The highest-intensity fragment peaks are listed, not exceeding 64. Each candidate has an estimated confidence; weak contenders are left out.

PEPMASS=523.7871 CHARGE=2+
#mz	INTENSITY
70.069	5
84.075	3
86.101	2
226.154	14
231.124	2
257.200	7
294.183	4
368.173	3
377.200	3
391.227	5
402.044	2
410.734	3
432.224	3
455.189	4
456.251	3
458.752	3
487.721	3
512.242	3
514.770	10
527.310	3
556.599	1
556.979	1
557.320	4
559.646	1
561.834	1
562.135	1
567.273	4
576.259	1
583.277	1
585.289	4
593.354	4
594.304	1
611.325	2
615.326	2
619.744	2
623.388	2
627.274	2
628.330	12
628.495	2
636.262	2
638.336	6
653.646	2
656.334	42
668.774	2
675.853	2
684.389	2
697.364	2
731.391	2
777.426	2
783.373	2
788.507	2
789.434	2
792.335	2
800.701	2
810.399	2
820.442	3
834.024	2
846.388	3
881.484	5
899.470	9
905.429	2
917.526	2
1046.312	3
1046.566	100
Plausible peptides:
1. EERGLAPKF: 98%
Modified residues: none | Molecular formula: C47H75N13O14 | Precursor mass error: +3.8 ppm | Share of listed intensity explained: 55% | Protein: NAD-dependent protein deacylase sirtuin-6 (SIRT6, Q8N6T7)
Assignments: {"294.183": "y2", "377.200": "b7++", "391.227": "y3", "455.189": "b4-NH3", "514.770": "precursor-H2O++", "585.289": "b5", "638.336": "b6-H2O", "656.334": "b6", "881.484": "b8", "917.526": "y8", "1046.566": "precursor"}

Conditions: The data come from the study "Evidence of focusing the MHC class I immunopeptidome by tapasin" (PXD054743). The sample material stems from Homo sapiens. Sample details: strain: LCL 721.220; material: B-lymphoblast cell line; genotype: HLA-B*44:05 with tapasin; extract: MHC class I immunoaffinity purified peptides, acid eluted; fraction: 4. Protease treatment was omitted before the peptides were measured. MS instrument: TripleTOF 5600.